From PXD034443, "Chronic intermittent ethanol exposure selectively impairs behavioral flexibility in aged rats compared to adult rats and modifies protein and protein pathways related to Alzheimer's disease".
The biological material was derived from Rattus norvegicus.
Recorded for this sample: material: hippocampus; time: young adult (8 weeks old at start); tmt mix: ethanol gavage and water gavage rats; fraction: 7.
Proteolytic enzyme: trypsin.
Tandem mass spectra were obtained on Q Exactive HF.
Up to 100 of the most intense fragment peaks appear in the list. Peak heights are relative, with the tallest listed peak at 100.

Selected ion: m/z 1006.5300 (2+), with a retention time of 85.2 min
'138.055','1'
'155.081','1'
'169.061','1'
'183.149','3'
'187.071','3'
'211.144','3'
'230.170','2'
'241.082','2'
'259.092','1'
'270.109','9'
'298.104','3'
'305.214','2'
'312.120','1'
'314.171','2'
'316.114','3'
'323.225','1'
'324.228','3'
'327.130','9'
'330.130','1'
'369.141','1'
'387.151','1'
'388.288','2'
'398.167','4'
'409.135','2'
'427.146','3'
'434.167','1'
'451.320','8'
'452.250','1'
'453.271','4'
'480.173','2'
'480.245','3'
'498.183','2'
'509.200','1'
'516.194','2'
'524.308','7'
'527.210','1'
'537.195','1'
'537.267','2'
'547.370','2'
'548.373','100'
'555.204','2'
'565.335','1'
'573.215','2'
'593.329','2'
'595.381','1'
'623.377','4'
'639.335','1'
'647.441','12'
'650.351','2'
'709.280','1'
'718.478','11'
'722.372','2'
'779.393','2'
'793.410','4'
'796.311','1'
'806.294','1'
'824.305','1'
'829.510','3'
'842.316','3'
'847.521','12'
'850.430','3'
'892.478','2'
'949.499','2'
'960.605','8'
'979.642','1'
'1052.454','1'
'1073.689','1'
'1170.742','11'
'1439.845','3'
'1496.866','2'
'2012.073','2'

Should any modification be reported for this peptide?
Yes, it carries a TMTpro tag on K17.

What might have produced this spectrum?
EGEEAGPGDPLLEAVPK(tmtpro) - 98%

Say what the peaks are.
548.373  y2
847.521  y5
647.441  y3
1170.742  y8
718.478  y4
270.109  internal PGD
327.130  internal GPGD
451.320  y1
960.605  y6
524.308  internal PLLEA
453.271  internal PLLE
623.377  internal PLLEAV
324.228  internal PLL
211.144  internal PL
316.114  b3
1439.845  y11
298.104  b3-H2O
187.071  b2
842.316  b9
427.146  b4-H2O
480.245  internal PGDPL
829.510  y5-H2O
183.149  internal PL-CO
1496.866  y12
593.329  internal PGDPLL
555.204  b6-H2O
305.214  whole tag
241.082  internal EE-H2O
498.183  b5-H2O
516.194  b5
573.215  b6
314.171  internal LEA
1052.454  b11
824.305  b9-H2O
312.120  internal EEA-H2O
709.280  b8-H2O
387.151  internal GEEA
259.092  internal EE
330.130  internal EEA
155.081  internal GP
1073.689  y7
169.061  b2-H2O

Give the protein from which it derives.
Hsp90 co-chaperone Cdc37 (Cdc37, Q63692), residues 354 to 370.

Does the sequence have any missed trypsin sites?
No missed cleavages.

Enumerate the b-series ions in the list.
b2, b3, b5, b6, b9 and b11.